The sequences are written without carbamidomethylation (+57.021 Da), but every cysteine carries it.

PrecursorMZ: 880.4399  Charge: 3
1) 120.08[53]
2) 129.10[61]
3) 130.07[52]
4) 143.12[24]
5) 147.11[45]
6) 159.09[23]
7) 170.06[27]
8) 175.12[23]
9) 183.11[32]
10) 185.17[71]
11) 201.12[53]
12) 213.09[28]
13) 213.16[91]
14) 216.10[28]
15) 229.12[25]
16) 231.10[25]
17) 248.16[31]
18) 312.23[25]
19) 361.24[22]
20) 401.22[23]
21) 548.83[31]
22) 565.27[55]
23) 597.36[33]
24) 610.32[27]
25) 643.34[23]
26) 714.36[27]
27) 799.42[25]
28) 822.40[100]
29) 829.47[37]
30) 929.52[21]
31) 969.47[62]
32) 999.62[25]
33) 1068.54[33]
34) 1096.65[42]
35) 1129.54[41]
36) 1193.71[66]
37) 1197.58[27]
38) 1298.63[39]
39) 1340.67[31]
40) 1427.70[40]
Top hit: (+42.01)-KLTAGEACAQGLVTEVFPDSTFQK
Probability correct: 90%
Could also be: none found
Mods: acetylation on the N-terminus
Molecular formula: C116H183N29O39S
Precursor mass error: +1.1 ppm
Share of listed intensity explained: 37%
Bonds covered: 8 of 23
Protein: Enoyl-CoA delta isomerase 2 (ECI2, O75521)
Organism: Homo sapiens
Neutral mass: 2638.298 Da
Assignments:
1) 120.08[53] imm F
2) 129.10[61] y1-18
3) 130.07[52] ?
4) 143.12[24] a1
5) 147.11[45] y1
6) 159.09[23] ?
7) 170.06[27] ?
8) 175.12[23] ?
9) 183.11[32] ?
10) 185.17[71] ?
11) 201.12[53] ?
12) 213.09[28] ?
13) 213.16[91] ?
14) 216.10[28] ?
15) 229.12[25] ?
16) 231.10[25] ?
17) 248.16[31] ?
18) 312.23[25] ?
19) 361.24[22] ?
20) 401.22[23] ?
21) 548.83[31] ?
22) 565.27[55] b11^2
23) 597.36[33] ?
24) 610.32[27] y5
25) 643.34[23] ?
26) 714.36[27] ?
27) 799.42[25] ?
28) 822.40[100] y7
29) 829.47[37] ?
30) 929.52[21] ?
31) 969.47[62] y8
32) 999.62[25] ?
33) 1068.54[33] y9
34) 1096.65[42] ?
35) 1129.54[41] b11
36) 1193.71[66] ?
37) 1197.58[27] y10
38) 1298.63[39] y11
39) 1340.67[31] ?
40) 1427.70[40] ?

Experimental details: Taxonomy: Homo sapiens. Sample conditions: material: liver tissue; method: LC-MS/MS, Q Exactive HF. The digestion used trypsin. The fragmentation method was HCD.